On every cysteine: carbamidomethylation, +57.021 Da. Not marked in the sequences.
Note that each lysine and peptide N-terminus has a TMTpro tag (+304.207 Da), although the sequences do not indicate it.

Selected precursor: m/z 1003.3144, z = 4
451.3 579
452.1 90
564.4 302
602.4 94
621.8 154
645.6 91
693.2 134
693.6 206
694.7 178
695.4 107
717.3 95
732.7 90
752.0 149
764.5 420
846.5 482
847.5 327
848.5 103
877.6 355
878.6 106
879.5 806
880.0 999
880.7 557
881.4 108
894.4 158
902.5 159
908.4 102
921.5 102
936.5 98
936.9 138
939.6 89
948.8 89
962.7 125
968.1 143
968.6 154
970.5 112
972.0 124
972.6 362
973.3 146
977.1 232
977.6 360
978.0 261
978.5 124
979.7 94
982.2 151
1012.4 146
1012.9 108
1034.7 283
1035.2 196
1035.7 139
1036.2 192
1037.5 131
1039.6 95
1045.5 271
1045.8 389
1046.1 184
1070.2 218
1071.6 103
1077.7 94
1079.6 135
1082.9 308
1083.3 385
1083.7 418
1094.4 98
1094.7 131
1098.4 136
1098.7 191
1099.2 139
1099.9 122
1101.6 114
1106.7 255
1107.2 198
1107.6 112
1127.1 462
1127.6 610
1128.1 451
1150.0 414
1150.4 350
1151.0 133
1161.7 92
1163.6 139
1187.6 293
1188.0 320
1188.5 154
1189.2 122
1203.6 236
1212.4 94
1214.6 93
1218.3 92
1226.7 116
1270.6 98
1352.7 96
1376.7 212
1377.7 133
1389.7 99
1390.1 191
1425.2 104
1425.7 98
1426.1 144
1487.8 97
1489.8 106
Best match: GLELEPGAGLFVAQAGGADPDKFQGVIAELK
ID confidence: 0.99
PTMs: only the fixed ones
Elemental formula: C164[13C]21H296N38[15N]6O53
Mass error: -1.5 ppm
Share of listed intensity explained: 26%
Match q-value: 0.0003
Species: Homo sapiens
Neutral mass: 4009.228 Da
Residues the ladder does not order: G1-E5, P6-A8, G9-V12, Q14-A15, P20-F23, G25-V26, A28-E29
Identified fragments: b15²⁺ at 880.0, y16²⁺ at 1127.6, y1 at 451.3, b5 at 846.5, y4 at 764.5, y5 at 877.6, b5 isotope at 847.5, y2 at 564.4, y12²⁺ at 977.1, y15²⁺ or y27³⁺ at 1098.7, b18²⁺ at 972.0, y18²⁺ at 1226.7, y5 isotope at 878.6, b24²⁺ at 1489.8, b23²⁺ at 1425.2, b8 at 1071.6, b17²⁺ at 936.5, b12 at 1487.8, y8 at 1161.7

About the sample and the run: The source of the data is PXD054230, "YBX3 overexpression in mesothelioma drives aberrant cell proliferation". Sample source (organism): Homo sapiens. The protease here was trypsin. Precursors were fragmented using CID; instrument: Orbitrap Fusion Lumos. MS2 resolution: low (0.5 m/z tolerance).